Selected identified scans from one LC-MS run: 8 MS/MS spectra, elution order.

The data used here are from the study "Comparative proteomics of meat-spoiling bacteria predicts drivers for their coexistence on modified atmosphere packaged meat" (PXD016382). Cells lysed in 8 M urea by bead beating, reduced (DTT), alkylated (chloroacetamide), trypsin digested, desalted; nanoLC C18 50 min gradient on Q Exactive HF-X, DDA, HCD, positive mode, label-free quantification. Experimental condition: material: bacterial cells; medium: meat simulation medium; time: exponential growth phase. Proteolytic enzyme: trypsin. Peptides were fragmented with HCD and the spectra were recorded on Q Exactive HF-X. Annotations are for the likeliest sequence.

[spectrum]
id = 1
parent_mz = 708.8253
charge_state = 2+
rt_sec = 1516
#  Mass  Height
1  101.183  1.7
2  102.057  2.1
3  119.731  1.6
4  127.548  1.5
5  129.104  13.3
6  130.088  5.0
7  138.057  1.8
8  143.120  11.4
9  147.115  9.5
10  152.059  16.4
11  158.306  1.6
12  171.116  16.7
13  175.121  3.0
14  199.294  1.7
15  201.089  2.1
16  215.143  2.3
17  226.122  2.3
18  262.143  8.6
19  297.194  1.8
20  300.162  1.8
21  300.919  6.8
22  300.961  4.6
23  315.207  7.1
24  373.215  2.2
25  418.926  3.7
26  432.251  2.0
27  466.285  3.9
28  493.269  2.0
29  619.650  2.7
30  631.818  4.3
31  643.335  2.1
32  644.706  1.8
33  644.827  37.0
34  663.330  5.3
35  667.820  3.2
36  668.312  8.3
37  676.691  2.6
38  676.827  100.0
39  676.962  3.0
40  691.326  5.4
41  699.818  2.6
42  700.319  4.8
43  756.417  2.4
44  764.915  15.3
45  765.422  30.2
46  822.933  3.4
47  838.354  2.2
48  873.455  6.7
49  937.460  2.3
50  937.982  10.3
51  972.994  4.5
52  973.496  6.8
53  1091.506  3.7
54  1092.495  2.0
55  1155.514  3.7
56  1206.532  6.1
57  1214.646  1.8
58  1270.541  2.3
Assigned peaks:
y1	147.115
y2	262.143
y4	432.251
b5	691.326
b6	838.354
b9	1155.514
b10	1270.541
y1-H2O	129.104
y1-NH3	130.088
b9-CH4SO	1091.506
b10-CH4SO	1206.532
a5	663.330
precursor-CH4SO++	676.827
precursor-H2O++	699.818
precursor-NH3++	700.319
imm(E)	102.057
Suggested sequence: RNEQYM(+15.99)M(+15.99)GLDK
Match confidence: 90%

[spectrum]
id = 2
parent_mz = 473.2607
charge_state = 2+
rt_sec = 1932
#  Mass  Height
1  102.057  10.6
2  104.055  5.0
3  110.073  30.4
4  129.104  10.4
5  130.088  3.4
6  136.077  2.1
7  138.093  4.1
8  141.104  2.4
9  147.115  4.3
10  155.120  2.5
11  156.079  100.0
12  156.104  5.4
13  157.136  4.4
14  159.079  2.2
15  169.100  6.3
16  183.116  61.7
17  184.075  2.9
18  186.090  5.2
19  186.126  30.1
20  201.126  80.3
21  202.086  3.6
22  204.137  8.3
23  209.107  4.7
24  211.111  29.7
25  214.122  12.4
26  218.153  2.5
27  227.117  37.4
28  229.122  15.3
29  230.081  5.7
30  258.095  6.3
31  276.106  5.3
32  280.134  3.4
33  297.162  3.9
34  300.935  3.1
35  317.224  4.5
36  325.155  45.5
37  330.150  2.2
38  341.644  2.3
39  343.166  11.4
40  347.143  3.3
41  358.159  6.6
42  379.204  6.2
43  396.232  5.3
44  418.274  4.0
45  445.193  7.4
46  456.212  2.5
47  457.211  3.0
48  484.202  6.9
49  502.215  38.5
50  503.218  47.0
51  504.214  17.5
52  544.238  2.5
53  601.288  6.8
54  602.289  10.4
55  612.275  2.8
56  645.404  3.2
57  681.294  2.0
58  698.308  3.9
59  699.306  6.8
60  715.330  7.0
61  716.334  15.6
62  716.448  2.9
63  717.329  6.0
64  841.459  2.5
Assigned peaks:
y1	147.115
y2	204.137
y3	317.224
y4	418.274
y6	645.404
y7	716.448
b2	230.081
y1-H2O	129.104
y1-NH3	130.088
y2-H2O	186.126
y4-NH3++	201.126
b6-NH3	612.275
a2	202.086
Suggested sequence: NDANLTIGK
Match confidence: 90%

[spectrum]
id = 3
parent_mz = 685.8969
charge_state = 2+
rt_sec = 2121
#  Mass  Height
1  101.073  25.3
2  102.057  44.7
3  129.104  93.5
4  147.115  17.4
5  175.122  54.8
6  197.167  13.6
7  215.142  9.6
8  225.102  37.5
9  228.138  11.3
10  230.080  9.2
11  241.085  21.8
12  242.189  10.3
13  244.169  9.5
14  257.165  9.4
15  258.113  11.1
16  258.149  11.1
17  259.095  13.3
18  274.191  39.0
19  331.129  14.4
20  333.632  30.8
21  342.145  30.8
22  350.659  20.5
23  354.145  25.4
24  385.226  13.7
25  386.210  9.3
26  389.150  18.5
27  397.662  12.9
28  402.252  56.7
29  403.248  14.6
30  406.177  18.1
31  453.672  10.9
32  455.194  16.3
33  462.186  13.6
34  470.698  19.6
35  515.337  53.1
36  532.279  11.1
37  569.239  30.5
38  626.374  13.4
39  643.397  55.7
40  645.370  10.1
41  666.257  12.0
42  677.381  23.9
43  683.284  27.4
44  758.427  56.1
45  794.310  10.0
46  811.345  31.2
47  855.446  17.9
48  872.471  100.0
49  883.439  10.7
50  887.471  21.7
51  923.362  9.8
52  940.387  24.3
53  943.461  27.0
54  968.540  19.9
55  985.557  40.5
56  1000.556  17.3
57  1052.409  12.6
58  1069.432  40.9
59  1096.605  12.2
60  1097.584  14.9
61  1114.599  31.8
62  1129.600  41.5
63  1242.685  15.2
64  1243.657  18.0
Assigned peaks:
y1	147.115
y4	532.279
y5	645.370
y7	887.471
y8	1000.556
y9	1129.600
y10	1242.685
b2	242.189
b9	1096.605
y1-H2O	129.104
y2-H2O	257.165
y2-NH3	258.149
y3-H2O	385.226
y3-NH3	386.210
precursor-NH3++	677.381
imm(Q)	101.073
imm(E)	102.057
Suggested sequence: KIEINQLEQQK
Match confidence: 90%
Looks chimeric with: SHETNNQEELNDQLQVR, 3+, precursor 685.33. Ions: y1 175.122, b2 225.102, y2 274.191, b3 354.145, y3 402.252, b4 455.194, y4 515.337, b5 569.239, y5 643.397, b6 683.284, y6 758.427, b7 811.345, y7 872.471, b8 940.387, y8 985.557, b9 1069.432, y9 1114.599

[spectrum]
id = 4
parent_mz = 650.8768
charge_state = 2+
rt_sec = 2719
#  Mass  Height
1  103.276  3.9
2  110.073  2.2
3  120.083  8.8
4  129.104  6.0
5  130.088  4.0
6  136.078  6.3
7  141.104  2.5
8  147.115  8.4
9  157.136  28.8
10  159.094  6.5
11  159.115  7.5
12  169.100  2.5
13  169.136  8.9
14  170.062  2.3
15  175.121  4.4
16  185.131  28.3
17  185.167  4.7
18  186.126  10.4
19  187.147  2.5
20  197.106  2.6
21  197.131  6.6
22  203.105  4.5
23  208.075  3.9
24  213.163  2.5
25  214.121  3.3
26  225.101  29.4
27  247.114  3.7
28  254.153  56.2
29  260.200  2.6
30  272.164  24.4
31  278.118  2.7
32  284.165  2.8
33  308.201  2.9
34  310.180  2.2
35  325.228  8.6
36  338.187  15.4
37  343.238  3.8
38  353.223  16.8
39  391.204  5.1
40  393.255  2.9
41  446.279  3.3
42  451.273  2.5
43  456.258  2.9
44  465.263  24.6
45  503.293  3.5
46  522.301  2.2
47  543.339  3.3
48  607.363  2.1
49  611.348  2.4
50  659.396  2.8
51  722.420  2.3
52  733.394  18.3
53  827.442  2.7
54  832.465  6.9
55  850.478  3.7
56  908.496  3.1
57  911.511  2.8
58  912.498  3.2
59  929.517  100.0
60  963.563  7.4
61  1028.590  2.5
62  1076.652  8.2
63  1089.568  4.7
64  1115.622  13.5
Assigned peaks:
y1	147.115
y3	393.255
y4	522.301
y6	722.420
y7	850.478
y8	963.563
y9	1076.652
y10++	607.363
b2	225.101
b3	338.187
b4	451.273
b8	908.496
y1-H2O	129.104
y1-NH3	130.088
y7-H2O	832.465
a2	197.106
imm(H)	110.073
imm(F)	120.083
Suggested sequence: SHLIQSIEFVK
Match confidence: 98%

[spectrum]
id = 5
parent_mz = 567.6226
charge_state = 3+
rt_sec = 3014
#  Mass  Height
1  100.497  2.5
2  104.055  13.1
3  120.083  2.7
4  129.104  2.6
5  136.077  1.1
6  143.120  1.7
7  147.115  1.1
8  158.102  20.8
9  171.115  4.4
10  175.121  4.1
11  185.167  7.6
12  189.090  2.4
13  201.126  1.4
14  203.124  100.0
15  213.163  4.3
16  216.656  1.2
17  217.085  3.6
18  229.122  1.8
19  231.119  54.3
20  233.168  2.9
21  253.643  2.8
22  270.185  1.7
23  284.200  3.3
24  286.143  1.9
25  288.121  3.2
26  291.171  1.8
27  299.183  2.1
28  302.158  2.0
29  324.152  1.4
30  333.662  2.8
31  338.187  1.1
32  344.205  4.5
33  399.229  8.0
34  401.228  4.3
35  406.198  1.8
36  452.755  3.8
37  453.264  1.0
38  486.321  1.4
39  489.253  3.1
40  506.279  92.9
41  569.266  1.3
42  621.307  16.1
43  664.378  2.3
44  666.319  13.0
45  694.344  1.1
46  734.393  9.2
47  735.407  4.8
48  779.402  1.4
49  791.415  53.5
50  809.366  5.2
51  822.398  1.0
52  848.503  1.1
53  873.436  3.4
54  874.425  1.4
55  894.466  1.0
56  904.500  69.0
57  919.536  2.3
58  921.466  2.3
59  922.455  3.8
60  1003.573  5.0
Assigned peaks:
y1	147.115
y3	291.171
y4	406.198
y5	569.266
y6	666.319
y6++	333.662
y7	779.402
b2	324.152
b6	694.344
b7	809.366
b8	922.455
y1-H2O	129.104
imm(Y)	136.077
Suggested sequence: WHDVGVDILPYDGSK
Match confidence: 90%
Looks chimeric with: MVLGLDPAYR, 2+, precursor 567.81. Ions: y1 175.121, b2 231.119, y2 338.187, b3 344.205, b4 401.228, y4 506.279, y5 621.307, y6 734.393, y7 791.415, y8 904.500, y9 1003.573

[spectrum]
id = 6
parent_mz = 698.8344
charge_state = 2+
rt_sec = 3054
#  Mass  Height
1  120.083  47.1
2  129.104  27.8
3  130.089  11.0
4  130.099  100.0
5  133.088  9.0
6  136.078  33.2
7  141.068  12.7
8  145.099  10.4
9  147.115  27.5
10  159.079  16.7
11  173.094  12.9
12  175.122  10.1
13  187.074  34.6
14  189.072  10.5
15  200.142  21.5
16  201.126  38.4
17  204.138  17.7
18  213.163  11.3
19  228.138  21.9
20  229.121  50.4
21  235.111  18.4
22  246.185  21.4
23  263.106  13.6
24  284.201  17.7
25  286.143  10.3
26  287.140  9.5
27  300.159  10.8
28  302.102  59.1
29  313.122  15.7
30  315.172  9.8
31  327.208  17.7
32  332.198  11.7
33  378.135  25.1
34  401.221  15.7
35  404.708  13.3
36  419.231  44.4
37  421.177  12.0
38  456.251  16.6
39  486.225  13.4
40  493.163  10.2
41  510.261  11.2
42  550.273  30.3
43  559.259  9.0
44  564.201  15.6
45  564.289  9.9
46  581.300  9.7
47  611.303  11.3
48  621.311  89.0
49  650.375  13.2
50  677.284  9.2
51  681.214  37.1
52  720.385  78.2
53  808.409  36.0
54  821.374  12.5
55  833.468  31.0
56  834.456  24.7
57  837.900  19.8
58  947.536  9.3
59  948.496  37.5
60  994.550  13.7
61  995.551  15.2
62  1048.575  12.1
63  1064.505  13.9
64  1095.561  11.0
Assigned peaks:
y1	147.115
y2	204.138
y3	332.198
y4	419.231
y5	550.273
y6	621.311
y7	720.385
y8	833.468
y9	948.496
y10	1095.561
b2	187.074
b3	302.102
b5	564.201
b6	677.284
y1-H2O	129.104
y1-NH3	130.089
y3-NH3	315.172
y4-H2O	401.221
a2	159.079
DL-CO internal	201.126
LV internal	213.163
DL internal	229.121
DF-CO internal	235.111
DF internal	263.106
LVA internal	284.201
DDF internal	378.135
DDFD internal	493.163
imm(F)	120.083
Suggested sequence: ADDFDLVAMSQGK
Match confidence: 99%

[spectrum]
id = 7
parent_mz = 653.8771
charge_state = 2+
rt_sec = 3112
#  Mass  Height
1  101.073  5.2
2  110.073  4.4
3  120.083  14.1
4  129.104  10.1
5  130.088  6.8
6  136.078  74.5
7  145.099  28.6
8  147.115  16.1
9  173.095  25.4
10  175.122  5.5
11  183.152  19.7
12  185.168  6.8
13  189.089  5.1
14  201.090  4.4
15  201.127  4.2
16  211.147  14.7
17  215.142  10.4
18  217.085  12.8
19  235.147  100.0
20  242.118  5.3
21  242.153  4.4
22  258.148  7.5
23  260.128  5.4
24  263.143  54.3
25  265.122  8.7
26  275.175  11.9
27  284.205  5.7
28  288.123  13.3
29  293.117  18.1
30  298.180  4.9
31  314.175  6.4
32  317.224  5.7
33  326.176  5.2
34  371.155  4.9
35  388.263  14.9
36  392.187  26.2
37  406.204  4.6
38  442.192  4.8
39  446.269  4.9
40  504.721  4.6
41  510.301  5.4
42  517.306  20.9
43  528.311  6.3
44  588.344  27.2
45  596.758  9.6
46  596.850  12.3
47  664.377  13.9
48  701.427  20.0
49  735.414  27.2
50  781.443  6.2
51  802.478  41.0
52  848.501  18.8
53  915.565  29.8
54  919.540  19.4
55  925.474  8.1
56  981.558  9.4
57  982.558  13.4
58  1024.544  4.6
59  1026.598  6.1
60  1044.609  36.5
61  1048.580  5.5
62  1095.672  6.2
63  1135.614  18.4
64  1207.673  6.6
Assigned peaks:
y1	147.115
y2	275.175
y3	388.263
y4	517.306
y5	588.344
y6	701.427
y7	802.478
y8	915.565
y9	1044.609
y10	1207.673
b2	263.143
b3	392.187
y1-H2O	129.104
y1-NH3	130.088
y2-NH3	258.148
y9-H2O	1026.598
a2	235.147
AE internal	201.090
LT internal	215.142
LQ internal	242.153
YE-CO internal	265.122
YE internal	293.117
LAE internal	314.175
YEL internal	406.204
imm(Q)	101.073
imm(Y)	136.078
Suggested sequence: VYELTLAELQK
Match confidence: 99%
Looks chimeric with: TASEALAFAEAVK, 2+, precursor 654.35. Ions: b2 173.095, b3 260.128, y3 317.224, y4 446.269, y6 664.377, y7 735.414, y8 848.501, y9 919.540, y10 1048.580, y11 1135.614

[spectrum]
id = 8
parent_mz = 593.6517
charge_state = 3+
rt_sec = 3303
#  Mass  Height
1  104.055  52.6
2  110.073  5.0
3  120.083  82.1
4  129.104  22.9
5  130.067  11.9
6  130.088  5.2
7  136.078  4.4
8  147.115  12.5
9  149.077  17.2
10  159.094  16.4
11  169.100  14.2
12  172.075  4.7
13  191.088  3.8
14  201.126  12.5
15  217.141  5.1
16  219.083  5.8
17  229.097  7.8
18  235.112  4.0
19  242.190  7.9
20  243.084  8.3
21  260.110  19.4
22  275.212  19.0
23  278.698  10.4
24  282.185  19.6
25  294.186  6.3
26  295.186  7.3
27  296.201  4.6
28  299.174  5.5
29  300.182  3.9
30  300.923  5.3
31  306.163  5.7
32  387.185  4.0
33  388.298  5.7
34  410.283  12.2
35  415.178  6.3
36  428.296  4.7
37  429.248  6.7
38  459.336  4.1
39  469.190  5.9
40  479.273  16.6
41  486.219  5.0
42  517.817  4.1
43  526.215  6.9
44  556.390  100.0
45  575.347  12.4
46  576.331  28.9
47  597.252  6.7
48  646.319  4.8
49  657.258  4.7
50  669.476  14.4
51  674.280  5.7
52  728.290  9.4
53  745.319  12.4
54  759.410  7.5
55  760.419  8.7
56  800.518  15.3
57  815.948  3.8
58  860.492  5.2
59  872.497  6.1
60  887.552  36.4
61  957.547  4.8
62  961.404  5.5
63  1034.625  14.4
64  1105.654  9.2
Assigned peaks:
y1	147.115
y2	275.212
y3	388.298
y4	459.336
y5	556.390
y5++	278.698
y6	669.476
y7	800.518
y8	887.552
y9	1034.625
y9++	517.817
y10	1105.654
y14++	760.419
b2	260.110
b6	674.280
b7	745.319
y1-H2O	129.104
y1-NH3	130.088
b2-NH3	243.084
b6-NH3	657.258
b7-NH3	728.290
b9-H2O	961.404
PA internal	169.100
NG internal	172.075
SM-CO internal	191.088
SM internal	219.083
NGG internal	229.097
FS internal	235.112
IK internal	242.190
IPA internal	282.185
PAIK internal	410.283
NGGW internal	415.178
imm(M)	104.055
imm(F)	120.083
imm(W)	159.094
Suggested sequence: MQNGGWAFSMIPAIKK
Match confidence: 99%